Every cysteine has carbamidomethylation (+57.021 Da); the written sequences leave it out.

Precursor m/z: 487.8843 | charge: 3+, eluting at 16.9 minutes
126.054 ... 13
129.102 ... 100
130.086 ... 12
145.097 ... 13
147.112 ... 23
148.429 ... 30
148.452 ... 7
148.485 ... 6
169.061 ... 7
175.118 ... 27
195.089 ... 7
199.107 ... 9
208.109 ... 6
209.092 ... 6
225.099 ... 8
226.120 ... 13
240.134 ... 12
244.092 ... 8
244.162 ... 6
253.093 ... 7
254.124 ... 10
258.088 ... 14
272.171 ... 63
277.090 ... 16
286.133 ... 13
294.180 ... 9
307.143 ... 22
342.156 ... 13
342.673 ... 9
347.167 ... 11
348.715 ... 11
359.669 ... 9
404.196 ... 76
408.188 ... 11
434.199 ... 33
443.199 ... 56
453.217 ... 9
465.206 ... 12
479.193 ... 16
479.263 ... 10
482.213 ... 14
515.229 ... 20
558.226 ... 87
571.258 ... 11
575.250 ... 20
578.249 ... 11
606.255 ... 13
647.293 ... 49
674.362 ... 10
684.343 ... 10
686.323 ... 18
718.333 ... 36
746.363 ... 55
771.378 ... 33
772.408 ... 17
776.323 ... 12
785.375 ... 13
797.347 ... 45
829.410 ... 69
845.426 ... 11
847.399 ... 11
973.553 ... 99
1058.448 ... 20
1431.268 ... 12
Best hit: NRGDDKENEPCK (0.99)
Molecular formula: C56H92N20O24S | Precursor mass error: -0.2 ppm
Annotated peaks: y1-H2O+ (129.102) | y1-NH3+ (130.086) | y1+ (147.112) | b2-NH3+ (254.124) | y2+ (307.143) | y3+ (404.196) | b7++ (408.188) | b4+ (443.199) | b8++ (465.206) | p-NH3+++ (482.213) | y4-H2O+ (515.229) | b5+ (558.226) | b10++ (578.249) | b6+ (686.323) | y6+ (776.323) | b7-H2O+ (797.347) | b9+ (1058.448)

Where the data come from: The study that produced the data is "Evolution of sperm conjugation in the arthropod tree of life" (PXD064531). Conditions of this sample: organism: Cuerna striata; material: spermatostyles (pooled from several males); extract: SDS-PAGE gel slice, in-gel tryptic digest; fraction: gel slice 2. The peptides come from proteins digested with trypsin. Note that the instrument was Orbitrap Fusion Lumos.